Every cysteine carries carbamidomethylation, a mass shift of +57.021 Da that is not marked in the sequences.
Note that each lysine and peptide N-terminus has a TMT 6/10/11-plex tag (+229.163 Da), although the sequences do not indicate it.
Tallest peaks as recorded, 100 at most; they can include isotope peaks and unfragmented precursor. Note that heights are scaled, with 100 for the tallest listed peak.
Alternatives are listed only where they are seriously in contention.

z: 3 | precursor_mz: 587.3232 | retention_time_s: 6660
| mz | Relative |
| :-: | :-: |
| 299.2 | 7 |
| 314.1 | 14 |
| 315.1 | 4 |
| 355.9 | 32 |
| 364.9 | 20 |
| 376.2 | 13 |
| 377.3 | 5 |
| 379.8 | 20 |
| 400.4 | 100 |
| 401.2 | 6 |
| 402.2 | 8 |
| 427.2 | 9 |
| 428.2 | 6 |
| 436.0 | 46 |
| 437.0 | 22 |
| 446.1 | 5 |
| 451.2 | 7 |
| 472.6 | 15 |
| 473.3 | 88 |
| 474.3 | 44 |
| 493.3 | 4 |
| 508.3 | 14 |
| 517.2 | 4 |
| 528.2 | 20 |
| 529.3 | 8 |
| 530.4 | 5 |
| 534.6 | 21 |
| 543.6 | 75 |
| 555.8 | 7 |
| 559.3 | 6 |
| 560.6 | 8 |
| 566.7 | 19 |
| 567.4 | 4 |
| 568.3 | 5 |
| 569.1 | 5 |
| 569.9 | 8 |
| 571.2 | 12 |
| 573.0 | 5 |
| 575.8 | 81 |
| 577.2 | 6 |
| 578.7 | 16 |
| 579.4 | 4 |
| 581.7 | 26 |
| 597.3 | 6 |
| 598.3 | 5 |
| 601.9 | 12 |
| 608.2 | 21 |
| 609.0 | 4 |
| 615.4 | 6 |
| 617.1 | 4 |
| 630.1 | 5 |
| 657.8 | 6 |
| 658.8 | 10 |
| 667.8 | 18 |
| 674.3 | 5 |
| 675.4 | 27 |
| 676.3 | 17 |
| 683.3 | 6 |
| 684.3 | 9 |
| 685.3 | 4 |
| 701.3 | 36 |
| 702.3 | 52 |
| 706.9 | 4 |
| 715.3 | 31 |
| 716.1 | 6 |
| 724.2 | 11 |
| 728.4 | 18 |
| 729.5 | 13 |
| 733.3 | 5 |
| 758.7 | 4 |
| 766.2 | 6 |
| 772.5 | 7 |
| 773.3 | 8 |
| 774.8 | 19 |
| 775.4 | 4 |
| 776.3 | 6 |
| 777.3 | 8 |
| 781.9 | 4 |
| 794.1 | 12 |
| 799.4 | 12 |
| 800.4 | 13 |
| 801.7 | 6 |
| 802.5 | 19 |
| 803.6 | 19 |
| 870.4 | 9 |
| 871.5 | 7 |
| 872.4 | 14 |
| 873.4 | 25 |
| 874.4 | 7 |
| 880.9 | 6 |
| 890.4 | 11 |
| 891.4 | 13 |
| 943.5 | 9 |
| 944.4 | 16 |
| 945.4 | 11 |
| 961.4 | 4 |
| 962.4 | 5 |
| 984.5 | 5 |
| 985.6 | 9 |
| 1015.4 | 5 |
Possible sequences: {"VQASLAANTFTITGH": "99%"}
Chemical formula: C75[13C]4H127N20[15N]O24 | Monoisotopic mass: 1758.9467 Da | Share of listed intensity explained: 26% | Protein: Transcription factor BTF3 (BTF3, P20290) | Protein's organism: Homo sapiens | Observed mass: 1758.948 Da | Stretches of unproven order: V1-S4, F10-T11, T13-H15
Peaks accounted for:
- y3, 314.1
- y4, 427.2
- y6, 675.4
- y7, 776.3
- y8, 890.4
- y9, 961.4
- b4, 615.4
- b5, 728.4
- b6, 799.4
- b6++, 400.4
- b7, 870.4
- b7++, 436.0
- b8, 984.5
- b9++, 543.6
- b4-H2O, 597.3
- b14-H2O++, 794.1
- y5 or b3, 528.2

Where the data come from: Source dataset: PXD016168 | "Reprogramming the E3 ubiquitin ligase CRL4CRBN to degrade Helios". Species sampled: Homo sapiens. The protease here was trypsin. Data were collected with CID fragmentation on Orbitrap Fusion Lumos. MS2 resolution: low (0.5 m/z tolerance).